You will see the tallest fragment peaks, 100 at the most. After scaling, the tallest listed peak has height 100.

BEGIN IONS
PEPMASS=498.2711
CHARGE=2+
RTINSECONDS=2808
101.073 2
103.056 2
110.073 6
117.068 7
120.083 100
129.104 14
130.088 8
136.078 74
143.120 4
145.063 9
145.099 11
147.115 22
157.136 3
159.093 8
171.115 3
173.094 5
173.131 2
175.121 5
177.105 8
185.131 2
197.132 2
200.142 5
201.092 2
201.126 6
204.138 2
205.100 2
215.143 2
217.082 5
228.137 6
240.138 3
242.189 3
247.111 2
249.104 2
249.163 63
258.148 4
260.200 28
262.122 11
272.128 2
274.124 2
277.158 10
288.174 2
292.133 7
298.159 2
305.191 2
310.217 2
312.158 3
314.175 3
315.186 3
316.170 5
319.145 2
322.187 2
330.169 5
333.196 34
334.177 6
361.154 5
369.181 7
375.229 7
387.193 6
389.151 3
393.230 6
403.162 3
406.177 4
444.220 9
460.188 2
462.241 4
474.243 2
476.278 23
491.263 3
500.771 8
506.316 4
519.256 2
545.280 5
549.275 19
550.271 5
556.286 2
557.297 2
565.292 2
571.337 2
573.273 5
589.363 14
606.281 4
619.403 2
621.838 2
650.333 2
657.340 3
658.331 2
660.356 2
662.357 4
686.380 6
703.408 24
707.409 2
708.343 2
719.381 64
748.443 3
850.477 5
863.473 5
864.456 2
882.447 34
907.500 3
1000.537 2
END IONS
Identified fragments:
136.08 → imm Y
719.38 → y6
249.16 → a2
882.45 → y7
333.20 → y2
147.12 → y1
549.28 → y4
129.10 → y1-H2O
277.16 → b2
130.09 → y1-NH3
159.09 → imm W
334.18 → b3
387.19 → int(GISE)
201.13 → int(IS)
330.17 → int(ISE)
316.17 → b3-H2O
258.15 → int(GIS)
143.12 → int(GI-CO)
662.36 → y5
462.24 → y3
171.12 → int(GI)
240.14 → int(GIS-H2O)
315.19 → y2-H2O
312.16 → int(ISE-H2O)
173.13 → int(IS-CO)
Potential peptides: {"IYGISEWK": "99%"}
Mods: none; Mass error: +15.3 ppm; Share of listed intensity explained: 47%; Backbone bonds with an ion: 7 of 7; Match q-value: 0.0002
Probable second peptide in the scan: SGFNITDIK/2 at m/z 497.76, with b2 145.06, y2 260.20, b3 292.13, y3 375.23, b4 406.18, y4 476.28, y5 589.36, y6 703.41, y7 850.48, y8 907.50

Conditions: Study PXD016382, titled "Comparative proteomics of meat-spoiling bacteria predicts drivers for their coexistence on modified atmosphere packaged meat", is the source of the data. Digested with trypsin. Acquisition details: instrument Q Exactive HF-X, fragmentation HCD.